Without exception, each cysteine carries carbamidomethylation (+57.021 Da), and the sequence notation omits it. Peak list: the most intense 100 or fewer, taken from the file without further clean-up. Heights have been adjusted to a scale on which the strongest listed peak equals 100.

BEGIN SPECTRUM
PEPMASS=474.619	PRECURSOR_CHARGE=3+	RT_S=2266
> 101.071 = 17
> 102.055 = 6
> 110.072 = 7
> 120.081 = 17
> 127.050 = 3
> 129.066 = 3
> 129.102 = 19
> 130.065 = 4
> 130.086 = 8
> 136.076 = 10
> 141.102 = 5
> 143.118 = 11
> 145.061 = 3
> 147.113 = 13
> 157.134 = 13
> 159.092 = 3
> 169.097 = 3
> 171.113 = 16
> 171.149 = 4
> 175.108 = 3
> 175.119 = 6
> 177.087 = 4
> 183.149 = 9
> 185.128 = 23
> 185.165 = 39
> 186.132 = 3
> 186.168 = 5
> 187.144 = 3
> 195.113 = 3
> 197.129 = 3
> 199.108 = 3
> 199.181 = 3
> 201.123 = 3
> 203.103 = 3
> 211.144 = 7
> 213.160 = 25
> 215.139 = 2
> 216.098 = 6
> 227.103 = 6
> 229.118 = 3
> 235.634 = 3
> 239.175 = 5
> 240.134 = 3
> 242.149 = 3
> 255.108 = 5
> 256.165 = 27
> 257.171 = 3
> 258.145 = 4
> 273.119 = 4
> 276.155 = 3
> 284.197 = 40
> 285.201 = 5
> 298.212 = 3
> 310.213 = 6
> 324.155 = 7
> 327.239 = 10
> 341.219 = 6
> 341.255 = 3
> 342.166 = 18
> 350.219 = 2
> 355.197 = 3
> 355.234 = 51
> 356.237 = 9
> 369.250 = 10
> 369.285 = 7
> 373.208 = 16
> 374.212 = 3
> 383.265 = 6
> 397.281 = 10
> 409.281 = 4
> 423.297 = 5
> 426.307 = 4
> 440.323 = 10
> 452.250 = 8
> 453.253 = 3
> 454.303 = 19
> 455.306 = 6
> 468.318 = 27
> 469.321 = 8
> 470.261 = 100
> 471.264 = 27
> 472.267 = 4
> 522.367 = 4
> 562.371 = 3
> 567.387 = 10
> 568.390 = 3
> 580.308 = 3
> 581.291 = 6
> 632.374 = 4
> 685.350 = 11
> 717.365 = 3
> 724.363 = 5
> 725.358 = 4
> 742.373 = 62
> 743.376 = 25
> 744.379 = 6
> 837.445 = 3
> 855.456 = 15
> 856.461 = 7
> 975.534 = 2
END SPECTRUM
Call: IVALAVIGSQPPEK
Reliability: firm
Formula: C65H112N16O19; Explained intensity: 77%; Cleavages seen: 11 of 13
Fragment assignments: 470.261 [y4], 742.373 [y7], 355.234 [internal VALA], 284.197 [b3], 185.165 [a2], 256.165 [internal ALA], 468.318 [b5], 471.264 [y4 13C], 743.376 [y7 13C], 213.160 [b2], 185.128 [internal AL], 129.102 [y1-H2O], 101.071 [immonium Q], 373.208 [y3], 171.113 [internal VA], 855.456 [y8], 147.113 [y1], 157.134 [internal AL-CO], 685.350 [y6], 143.118 [internal VA-CO], 397.281 [b4], 440.323 [a5], 567.387 [b6], 356.237 [internal VALA 13C], 469.321 [b5 13C], 130.086 [y1-NH3], 452.250 [y4-H2O], 324.155 [internal PPE], 856.461 [y8 13C], 369.285 [a4], 744.379 [y7 13C2], 227.103 [internal PE], 581.291 [y5-NH3], 341.219 [internal AVIG], 216.098 [internal SQ], 102.055 [immonium E], 285.201 [b3 13C], 724.363 [y7-H2O], 186.168 [a2 13C], 255.108 [internal GSQ-H2O], 258.145 [y2-H2O], 273.119 [internal GSQ], 472.267 [y4 13C2], 374.212 [y3 13C], 127.050 [internal GS-H2O], 568.390 [b6 13C], 199.108 [internal PE-CO], 195.113 [internal PP], 257.171 [internal ALA 13C], 235.634 [y4++], 276.155 [y2], 355.197 [y3-H2O], 186.132 [internal AL 13C], 145.061 [internal GS], 837.445 [y8-H2O], 580.308 [y5-H2O], 453.253 [y4-H2O 13C]

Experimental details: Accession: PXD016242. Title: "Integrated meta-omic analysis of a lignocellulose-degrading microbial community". Recorded for this sample: organism: SEM1b microbial consortium (Ruminiclostridium thermocellum, Coprothermobacter proteolyticus, Methanothermobacter thermautotrophicus and others); material: cells from culture; medium: spruce cellulose medium; time: 23 h. The peptides result from digestion with trypsin. Instrument: Q Exactive, HCD.